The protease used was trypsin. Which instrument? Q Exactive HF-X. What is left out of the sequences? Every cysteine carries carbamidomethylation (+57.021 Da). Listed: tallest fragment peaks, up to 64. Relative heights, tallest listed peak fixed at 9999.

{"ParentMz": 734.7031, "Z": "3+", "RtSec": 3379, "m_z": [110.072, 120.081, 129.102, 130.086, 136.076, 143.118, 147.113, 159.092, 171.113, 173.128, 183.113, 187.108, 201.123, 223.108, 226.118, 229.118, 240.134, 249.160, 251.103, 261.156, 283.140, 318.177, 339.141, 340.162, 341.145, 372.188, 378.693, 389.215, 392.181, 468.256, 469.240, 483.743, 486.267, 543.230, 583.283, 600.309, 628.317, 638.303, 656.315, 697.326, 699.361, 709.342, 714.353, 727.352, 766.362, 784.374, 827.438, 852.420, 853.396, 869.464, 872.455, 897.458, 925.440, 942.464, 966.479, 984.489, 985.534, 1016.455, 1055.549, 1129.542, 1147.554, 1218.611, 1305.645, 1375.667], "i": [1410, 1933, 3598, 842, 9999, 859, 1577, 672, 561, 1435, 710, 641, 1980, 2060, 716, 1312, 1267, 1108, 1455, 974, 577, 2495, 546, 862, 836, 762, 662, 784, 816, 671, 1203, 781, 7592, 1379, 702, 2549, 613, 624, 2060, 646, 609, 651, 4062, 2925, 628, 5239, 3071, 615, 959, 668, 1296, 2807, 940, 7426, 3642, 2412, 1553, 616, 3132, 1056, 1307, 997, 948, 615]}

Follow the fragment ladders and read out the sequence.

Precursor (3+) at m/z 734.7031: neutral mass 2201.087 Da.

y-ion series, C-terminus onward, starting at 19.018 (water plus a proton):
y1 147.113: +128.095 = K
y2 261.156: +114.043 = N
y3 318.177: +57.021 = G
y4 389.215: +71.038 = A
y5 486.267: +97.052 = P
y6 600.309: +114.042 = N
y7 714.353: +114.044 = N
y8 827.438: +113.085 = L/I
y9 942.464: +115.026 = D
y10 1055.549: +113.085 = L/I
y11 1218.611: +163.062 = Y
y12 1305.645: +87.034 = S
The gap from the last y ion to the whole peptide (MH+) is 896.45, which corresponds to a gap, not read here

We read the b series from the N-terminus, starting from a proton (1.007):
b? 339.141: +338.134 = a gap, not read here
b? 543.230: +204.089 = maybe F + G; order not shown
b? 656.315: +113.085 = L/I
b? 727.352: +71.037 = A
b? 784.374: +57.022 = G
b? 897.458: +113.084 = L/I
b? 984.489: +87.031 = S
b? 1147.554: +163.065 = Y
b? 1375.667: +228.113 = maybe D + L/I, or E + V, or M + P; order not shown

Combined: [gap 338.134][gap 204.089]LAGLSYLDLNNPAGNK. These steps give only the mass of each gap. L stands for leucine or isoleucine, which have the same mass.

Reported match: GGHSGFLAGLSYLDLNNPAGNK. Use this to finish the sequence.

338.134: GGHS, 338.134 by calculation
204.089: GF, 204.090 by calculation
Total: 2201.087 Da calculated, 2201.087 Da from the precursor.

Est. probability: 0.99
Peak assignments:
H immonium 110.072
F immonium 120.081
y1-H2O+ 129.102
y1-NH3+ 130.086
Y immonium 136.076
internal GL-CO 143.118
y1+ 147.113
internal GL 171.113
internal LS-CO 173.128
internal LS-H2O 183.113
internal LS 201.123
internal SY-CO 223.108
internal PAG 226.118
internal LD 229.118
internal SY 251.103
y2+ 261.156
internal NPA 283.140
y3+ 318.177
b4+ 339.141
internal NPAG 340.162
y4-NH3+ 372.188
y4+ 389.215
internal YLD 392.181
y5-NH3+ 469.240
b11-H2O++ 483.743
y5+ 486.267
b6+ 543.230
y6-NH3+ 583.283
y6+ 600.309
a7+ 628.317
b7-H2O+ 638.303
b7+ 656.315
y7-NH3+ 697.326
a8+ 699.361
b8-H2O+ 709.342
y7+ 714.353
b8+ 727.352
b9-H2O+ 766.362
b9+ 784.374
y8+ 827.438
a10+ 869.464
b10+ 897.458
y9-NH3+ 925.440
y9+ 942.464
b11-H2O+ 966.479
b11+ 984.489
y10+ 1055.549
b12-H2O+ 1129.542
b12+ 1147.554
y11+ 1218.611
y12+ 1305.645
b14+ 1375.667